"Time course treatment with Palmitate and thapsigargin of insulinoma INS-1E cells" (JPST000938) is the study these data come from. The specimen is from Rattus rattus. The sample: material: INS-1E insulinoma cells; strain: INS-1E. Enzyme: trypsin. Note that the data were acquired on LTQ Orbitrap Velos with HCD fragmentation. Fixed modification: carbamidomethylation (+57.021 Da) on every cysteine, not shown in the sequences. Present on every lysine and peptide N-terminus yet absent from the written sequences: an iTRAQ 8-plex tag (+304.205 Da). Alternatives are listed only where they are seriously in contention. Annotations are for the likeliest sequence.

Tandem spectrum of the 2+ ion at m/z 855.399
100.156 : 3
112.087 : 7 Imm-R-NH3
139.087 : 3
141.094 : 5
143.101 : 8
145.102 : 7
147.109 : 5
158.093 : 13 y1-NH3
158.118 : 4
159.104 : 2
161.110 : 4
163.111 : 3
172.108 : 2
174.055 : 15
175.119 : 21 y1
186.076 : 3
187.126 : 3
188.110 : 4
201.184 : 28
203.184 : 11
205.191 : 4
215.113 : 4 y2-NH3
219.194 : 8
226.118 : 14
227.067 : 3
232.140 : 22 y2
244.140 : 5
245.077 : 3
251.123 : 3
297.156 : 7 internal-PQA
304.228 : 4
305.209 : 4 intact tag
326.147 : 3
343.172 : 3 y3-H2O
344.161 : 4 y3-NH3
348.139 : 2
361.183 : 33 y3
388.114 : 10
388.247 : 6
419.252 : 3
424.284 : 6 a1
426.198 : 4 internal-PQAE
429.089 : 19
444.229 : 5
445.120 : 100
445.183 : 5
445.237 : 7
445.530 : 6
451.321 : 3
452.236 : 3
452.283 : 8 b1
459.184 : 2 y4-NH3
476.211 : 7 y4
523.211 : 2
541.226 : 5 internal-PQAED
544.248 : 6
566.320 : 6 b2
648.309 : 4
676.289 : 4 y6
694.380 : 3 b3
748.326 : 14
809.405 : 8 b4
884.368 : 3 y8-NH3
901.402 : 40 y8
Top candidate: FNQDPQAEDEGR
Posterior probability: 90%
Competing matches: none
Chemical formula: C64[13C]7H108N21[15N]O27
Monoisotopic mass: 1708.7959 Da
Backbone bonds with an ion: 9 of 11
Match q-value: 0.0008
Protein: Arginyl-tRNA--protein transferase 1 (Ate1, A0A8I6AL43)
Protein positions: 498-509
Precursor neutral mass: 1708.783 Da